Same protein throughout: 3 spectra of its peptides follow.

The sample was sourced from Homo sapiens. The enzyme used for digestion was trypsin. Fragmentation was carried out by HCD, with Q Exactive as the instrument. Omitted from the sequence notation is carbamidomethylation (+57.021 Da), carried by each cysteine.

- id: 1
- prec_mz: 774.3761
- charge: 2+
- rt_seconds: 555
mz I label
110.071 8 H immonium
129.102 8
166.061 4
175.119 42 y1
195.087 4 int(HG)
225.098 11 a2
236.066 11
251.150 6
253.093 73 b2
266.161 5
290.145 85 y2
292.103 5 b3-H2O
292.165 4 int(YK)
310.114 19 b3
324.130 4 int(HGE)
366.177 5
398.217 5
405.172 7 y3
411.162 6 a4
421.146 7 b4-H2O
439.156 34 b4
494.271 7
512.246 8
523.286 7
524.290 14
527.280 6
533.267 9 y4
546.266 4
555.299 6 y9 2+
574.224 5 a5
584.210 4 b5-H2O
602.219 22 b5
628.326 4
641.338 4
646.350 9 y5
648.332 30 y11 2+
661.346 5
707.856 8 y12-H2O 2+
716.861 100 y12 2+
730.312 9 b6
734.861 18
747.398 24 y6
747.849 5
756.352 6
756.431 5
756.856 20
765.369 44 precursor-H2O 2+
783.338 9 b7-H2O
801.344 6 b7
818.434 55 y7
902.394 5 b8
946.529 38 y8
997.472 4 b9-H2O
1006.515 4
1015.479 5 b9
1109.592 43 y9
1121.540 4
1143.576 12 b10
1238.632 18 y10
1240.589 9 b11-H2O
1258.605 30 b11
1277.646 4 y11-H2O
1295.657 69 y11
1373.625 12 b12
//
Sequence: DHGEYKATLKDDR (very strong)

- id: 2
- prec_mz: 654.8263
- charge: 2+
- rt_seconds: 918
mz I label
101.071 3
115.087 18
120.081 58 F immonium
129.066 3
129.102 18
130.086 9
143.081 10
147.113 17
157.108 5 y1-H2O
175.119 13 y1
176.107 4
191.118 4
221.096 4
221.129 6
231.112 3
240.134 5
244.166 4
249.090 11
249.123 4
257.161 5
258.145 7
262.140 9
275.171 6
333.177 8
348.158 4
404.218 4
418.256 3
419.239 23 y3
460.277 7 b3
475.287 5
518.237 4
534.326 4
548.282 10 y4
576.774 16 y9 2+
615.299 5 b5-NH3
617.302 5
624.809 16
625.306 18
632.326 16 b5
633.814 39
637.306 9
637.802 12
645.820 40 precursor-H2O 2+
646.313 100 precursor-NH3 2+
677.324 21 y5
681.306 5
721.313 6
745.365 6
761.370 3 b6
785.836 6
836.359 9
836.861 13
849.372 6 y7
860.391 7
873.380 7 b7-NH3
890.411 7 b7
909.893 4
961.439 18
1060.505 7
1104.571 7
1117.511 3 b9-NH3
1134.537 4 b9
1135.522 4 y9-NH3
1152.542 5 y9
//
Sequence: RFRGDEEPFR (very strong)

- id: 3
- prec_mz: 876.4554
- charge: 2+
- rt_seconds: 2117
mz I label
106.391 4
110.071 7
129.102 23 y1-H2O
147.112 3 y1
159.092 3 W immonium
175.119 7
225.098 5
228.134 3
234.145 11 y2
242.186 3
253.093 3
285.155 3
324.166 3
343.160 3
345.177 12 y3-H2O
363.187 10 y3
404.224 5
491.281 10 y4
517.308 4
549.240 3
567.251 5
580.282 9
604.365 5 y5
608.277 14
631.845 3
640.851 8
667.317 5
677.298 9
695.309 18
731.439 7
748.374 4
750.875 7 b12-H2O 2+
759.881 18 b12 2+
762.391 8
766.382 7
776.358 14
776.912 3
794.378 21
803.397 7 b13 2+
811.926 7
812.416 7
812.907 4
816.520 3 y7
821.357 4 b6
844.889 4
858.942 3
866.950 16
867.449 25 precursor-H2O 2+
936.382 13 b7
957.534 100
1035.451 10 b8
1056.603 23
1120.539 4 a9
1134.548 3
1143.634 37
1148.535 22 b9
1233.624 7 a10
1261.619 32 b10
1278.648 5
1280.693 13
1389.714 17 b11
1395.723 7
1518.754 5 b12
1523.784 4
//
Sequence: AEWYRDDVLLKESK (very strong)

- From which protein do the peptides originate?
  Myomesin-2 (MYOM2, P54296).

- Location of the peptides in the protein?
  RFRGDEEPFR (248-257), AEWYRDDVLLKESK (314-327), DHGEYKATLKDDR (1194-1206).

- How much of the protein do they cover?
  In residues: 37 of 1465, or 3%.